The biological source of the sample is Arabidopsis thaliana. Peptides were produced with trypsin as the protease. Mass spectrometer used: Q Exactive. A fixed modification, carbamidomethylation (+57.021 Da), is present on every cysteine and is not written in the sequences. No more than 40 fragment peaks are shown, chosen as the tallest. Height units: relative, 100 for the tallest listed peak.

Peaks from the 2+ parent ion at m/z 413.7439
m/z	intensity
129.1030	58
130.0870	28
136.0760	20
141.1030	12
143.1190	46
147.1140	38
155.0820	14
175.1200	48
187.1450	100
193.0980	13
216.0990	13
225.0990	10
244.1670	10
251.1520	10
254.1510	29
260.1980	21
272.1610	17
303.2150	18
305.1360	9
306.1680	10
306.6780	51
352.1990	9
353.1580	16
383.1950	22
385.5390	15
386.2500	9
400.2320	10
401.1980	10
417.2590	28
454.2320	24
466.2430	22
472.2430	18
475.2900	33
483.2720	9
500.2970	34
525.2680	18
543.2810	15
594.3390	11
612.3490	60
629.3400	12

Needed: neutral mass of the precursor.
Neutral mass = 2 × (m/z − 1.00728) = 825.473 Da.

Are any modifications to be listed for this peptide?
Modifications to report: none.

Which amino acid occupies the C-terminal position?
Lysine, symbol K.

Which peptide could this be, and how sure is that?
TIHSQIK (prob. 95%)

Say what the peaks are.
y1 = 147.1140, y2 = 260.1980, y4 = 475.2900, y5 = 612.3490, y5 2+ = 306.6780, b3 = 352.1990, y1-H2O = 129.1030, y1-NH3 = 130.0870, y5-H2O = 594.3390, a2 = 187.1450, int HSQ = 353.1580, int IHSQ = 466.2430